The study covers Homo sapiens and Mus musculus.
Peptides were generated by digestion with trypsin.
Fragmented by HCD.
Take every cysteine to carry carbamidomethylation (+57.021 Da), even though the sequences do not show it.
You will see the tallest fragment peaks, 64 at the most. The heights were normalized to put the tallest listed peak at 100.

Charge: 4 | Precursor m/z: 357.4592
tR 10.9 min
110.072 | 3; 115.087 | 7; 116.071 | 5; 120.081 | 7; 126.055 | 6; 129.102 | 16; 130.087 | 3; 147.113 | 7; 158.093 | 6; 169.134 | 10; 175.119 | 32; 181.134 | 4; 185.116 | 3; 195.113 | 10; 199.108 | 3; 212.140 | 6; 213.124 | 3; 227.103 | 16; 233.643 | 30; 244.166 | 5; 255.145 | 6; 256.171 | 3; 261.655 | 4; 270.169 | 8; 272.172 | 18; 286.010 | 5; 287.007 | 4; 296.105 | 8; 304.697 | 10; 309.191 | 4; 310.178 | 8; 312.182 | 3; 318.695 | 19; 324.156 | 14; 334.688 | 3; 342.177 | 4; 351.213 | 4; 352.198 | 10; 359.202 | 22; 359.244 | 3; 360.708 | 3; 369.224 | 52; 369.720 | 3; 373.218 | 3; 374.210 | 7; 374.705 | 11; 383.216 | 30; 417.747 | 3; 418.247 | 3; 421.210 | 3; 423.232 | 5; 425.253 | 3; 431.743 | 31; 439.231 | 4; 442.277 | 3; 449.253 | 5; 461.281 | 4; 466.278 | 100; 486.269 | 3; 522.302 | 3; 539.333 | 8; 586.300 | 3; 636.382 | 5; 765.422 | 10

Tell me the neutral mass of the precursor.
(m/z − 1.00728) × 4 = 1425.808 Da.

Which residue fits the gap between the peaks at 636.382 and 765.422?
gap=129.040; residue=glutamate (E); residue mass=129.043

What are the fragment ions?
mz,ion
175.119,y1+
272.172,y2+
369.224,y3+
185.116,y3++
466.278,y4+
233.643,y4++
129.102,b2++
442.277,b4+
539.333,b5+
270.169,b5++
636.382,b6+
318.695,b6++
765.422,b7+
383.216,b7++
431.743,b8++
158.093,y1-NH3+
255.145,y2-NH3+
351.213,y3-H2O+
352.198,y3-NH3+
449.253,y4-NH3+
425.253,b4-NH3+
522.302,b5-NH3+
261.655,b5-NH3++
310.178,b6-NH3++
374.210,b7-H2O++
374.705,b7-NH3++
423.232,b8-NH3++
195.113,PP internal
199.108,PE-CO internal
227.103,PE internal
324.156,PPE internal
421.210,PPEP internal

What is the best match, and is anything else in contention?
KKNAPPEPVPPPR (prob. 0.99)

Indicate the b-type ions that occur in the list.
b2, b4, b5, b6, b7 and b8.

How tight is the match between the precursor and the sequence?
Computed m/z 357.4596, giving -1.1 ppm error.

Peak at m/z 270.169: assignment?
The identity of the m/z 270.169 peak is b5++: the first 5 residues (KKNAP), charge 2+.